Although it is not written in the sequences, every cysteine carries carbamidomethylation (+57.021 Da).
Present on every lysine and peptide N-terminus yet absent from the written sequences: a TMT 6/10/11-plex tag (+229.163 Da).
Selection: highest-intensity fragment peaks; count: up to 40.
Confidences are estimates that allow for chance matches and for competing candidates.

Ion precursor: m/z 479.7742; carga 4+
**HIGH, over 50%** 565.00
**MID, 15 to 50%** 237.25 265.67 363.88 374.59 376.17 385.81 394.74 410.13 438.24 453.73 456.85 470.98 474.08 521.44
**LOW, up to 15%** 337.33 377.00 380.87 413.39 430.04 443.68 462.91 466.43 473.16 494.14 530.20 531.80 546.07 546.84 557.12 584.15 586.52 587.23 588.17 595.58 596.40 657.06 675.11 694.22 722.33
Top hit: SAAESISESVPVGPK
Posterior probability: 99%
Chemical formula: C78[13C]8H144N18[15N]2O28
Monoisotopic mass: 1915.0668 Da
Error: +0.5 ppm
Share of listed intensity explained: 58%
Backbone bonds with an ion: 9 of 14
Organism: Mus musculus
Order not shown by the fragments: S1-S5, P11-V12
Ions assigned: 237.25: y2^2 | 265.67: y3^2 | 363.88: y5^2 | 376.17: y1 | 394.74: b6^2 | 413.39: y6^2 | 438.24: b7^2 | 456.85: y7^2 | 473.16: y2 | 521.44: y8^2 | 530.20: y3 | 546.07: b9^2 | 565.00: y9^2 | 595.58: b10^2 | 675.11: b5 | 722.33: b13^2

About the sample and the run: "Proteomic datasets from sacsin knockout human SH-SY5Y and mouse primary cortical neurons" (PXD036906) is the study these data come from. The sample derives from Mus musculus. Digestion enzyme: trypsin. These are CID spectra. Fragment tolerance: 0.5 m/z.